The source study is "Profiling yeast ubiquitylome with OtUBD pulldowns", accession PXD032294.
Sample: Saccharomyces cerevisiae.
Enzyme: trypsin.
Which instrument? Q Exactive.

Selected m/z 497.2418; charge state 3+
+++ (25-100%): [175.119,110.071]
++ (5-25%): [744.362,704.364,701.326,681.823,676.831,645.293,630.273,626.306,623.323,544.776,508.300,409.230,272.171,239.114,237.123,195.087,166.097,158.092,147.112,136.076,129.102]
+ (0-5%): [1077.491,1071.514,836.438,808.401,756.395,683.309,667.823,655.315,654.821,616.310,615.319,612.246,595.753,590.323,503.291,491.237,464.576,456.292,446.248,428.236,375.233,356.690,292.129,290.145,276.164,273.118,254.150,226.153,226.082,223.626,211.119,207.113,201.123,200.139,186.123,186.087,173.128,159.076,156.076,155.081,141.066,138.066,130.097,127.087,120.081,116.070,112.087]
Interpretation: HTYGGNVVTDRDR
Confidence: 99%
Mods: none; Theoretical neutral mass: 1488.7070 Da; Mass error: -2.3 ppm; Cleavages seen: 6 of 12; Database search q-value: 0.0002; Organism: Saccharomyces cerevisiae; Precursor neutral mass: 1488.704 Da
Fragment assignments: imm H 110.071, imm R-NH3 112.087, imm Y 136.076, y1-NH3 158.092, int VT-CO 173.128, y1 175.119, int VT 201.123, a2 211.119, y3++ 223.626, b2 239.114, y2-NH3 273.118, y2 290.145, y3-H2O 428.236, y3 446.248, precursor-H2O+++ 491.237, y10++ 544.776, b6-H2O 612.246, y11++ 626.306, y5-NH3 645.293, y12-H2O++ 667.823, y12++ 676.831, y6-NH3 744.362, y10-NH3 1071.514